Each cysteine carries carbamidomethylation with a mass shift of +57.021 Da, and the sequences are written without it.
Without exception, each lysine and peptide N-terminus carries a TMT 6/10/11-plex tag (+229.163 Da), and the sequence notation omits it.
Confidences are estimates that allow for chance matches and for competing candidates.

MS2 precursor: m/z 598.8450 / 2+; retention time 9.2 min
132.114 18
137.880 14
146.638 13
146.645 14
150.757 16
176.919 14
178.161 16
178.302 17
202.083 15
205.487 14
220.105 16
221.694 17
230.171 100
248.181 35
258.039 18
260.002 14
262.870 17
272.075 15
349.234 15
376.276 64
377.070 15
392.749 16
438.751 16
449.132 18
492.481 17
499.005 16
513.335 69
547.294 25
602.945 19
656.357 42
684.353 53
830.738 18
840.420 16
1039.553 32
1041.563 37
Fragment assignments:
| m/z | ion |
|---|---|
| 230.171 | tag ion |
| 376.276 | y1 |
| 513.335 | y2 |
| 656.357 | a5 |
| 684.353 | b5 |
Interpretation: DGQPGHK
P(correct): 0.85
Not ruled out: anything else - 0.15
PTMs: only the fixed ones; Theoretical neutral mass: 1195.6715 Da; Mass error: +3.3 ppm; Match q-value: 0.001; Protein match: Collagen alpha-2(I) chain (Col1a2, Q01149); Species: Mus musculus; Stretches of unproven order: D1-G5

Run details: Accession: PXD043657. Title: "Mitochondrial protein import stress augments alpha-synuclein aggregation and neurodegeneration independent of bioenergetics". The sample is from Mus musculus. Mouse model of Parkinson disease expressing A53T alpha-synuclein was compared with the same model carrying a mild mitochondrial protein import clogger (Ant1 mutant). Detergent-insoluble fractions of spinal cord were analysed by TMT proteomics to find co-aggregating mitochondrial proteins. Digestion of the proteins employed trypsin. Instrument = Orbitrap Fusion Lumos.